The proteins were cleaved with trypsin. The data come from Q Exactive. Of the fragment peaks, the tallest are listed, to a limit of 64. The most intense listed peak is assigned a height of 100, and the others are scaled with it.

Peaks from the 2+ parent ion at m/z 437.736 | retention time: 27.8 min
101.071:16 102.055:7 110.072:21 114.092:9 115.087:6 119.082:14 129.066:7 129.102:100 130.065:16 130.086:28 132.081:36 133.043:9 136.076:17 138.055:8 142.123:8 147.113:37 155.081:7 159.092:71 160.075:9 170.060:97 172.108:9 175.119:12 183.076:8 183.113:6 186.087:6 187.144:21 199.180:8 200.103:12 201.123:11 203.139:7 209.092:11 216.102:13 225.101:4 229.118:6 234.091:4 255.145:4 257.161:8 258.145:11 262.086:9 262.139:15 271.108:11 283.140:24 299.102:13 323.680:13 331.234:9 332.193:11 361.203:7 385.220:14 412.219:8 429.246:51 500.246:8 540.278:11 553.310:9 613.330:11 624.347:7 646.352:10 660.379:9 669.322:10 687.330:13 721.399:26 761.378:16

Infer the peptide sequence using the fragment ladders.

The neutral mass calculated from the precursor m/z 437.736 and charge 2+ is 873.457 Da.

y series, C-terminal residue first, counted from water plus a proton (19.018):
y1 147.113: +128.095 = K
y2 262.139: +115.026 = D
y ion 646.352: +384.213 = a gap of unknown composition
y ion 761.378: +115.026 = D
From: last y ion; to: whole peptide (MH+); difference: 113.09 = L/I

b series read N-terminus first; origin at a proton (1.007):
b2 229.118: +228.111 = maybe D + L/I, or E + V, or M + P; order not shown
b4 500.246: +271.128 = maybe D + R; order not shown
b5 613.330: +113.084 = L/I
MH+ - H2O - last b ion: 243.12 = maybe D + K, or R + S; order not shown

Combined: LD[271.128 Da]LDK. These steps give only the mass of each gap. Read L as L or I.

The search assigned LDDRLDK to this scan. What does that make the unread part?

DR accounts for the 271.128 gap (calc. 271.128).
Total: 873.456 Da calculated, 873.457 Da from the precursor.

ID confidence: fairly confident, 90%
Fragment matches:
m/z 129.102: y(1)-H2O
m/z 130.086: y(1)-NH3
m/z 147.113: y(1)
m/z 201.123: a(2)
m/z 229.118: b(2)
m/z 257.161: y(4)-H2O²⁺
m/z 262.139: y(2)
m/z 323.680: y(5)²⁺
m/z 500.246: b(4)
m/z 613.330: b(5)
m/z 646.352: y(5)
m/z 761.378: y(6)